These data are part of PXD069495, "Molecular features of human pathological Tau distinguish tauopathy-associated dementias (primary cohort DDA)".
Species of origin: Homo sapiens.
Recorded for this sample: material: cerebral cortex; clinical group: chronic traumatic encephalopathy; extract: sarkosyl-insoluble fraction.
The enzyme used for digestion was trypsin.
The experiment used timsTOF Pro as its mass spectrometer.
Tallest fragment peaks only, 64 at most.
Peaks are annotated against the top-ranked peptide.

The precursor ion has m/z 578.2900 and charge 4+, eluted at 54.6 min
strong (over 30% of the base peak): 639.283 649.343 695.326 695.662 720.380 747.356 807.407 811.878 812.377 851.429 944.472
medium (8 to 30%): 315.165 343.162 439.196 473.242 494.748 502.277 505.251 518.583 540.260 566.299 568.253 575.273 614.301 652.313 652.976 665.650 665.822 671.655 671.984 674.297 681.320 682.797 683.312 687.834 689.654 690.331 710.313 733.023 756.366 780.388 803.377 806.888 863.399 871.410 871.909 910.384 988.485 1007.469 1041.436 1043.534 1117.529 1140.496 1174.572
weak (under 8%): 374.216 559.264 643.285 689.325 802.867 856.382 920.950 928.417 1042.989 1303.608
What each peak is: 374.216 [y3] | 502.277 [y4] | 649.343 [y5] | 720.380 [y6] | 807.407 [y7] | 944.472 [y8] | 1043.534 [y9] | 1174.572 [y10] | 1303.608 [y11] | 652.313 [y11++] | 687.834 [y12++] | 756.366 [y13++] | 806.888 [y14++] | 871.410 [y15++] | 920.950 [y16++] | 614.301 [y16+++] | 671.655 [y18+++] | 695.326 [y19+++] | 733.023 [y20+++] | 747.356 [y13-H2O++] | 343.162 [AGDV internal] | 439.196 [ETHA internal] | 671.984 [y18+++ M+1] | 695.662 [y19+++ M+1] | 871.909 [y15++ M+1]
Proposed peptide: ILAGDVETHAEMVHSAFQAQR (firm)
Mods: none | Molecular formula: C99H156N30O32S | Theoretical neutral mass: 2309.1223 Da | Bonds covered: 17 of 20 | Protein match: Adenylyl cyclase-associated protein 2 (CAP2, P40123) | Location: 66-86 | Protein's organism: Homo sapiens | Order not fixed by the main ion series: G4-D5, A19-R21
Another precursor seems to contribute: IEYNVEHAVDYVER [z=3] - 681.320 [y5] | 780.388 [y6] | 851.429 [y7] | 988.485 [y8] | 1117.529 [y9]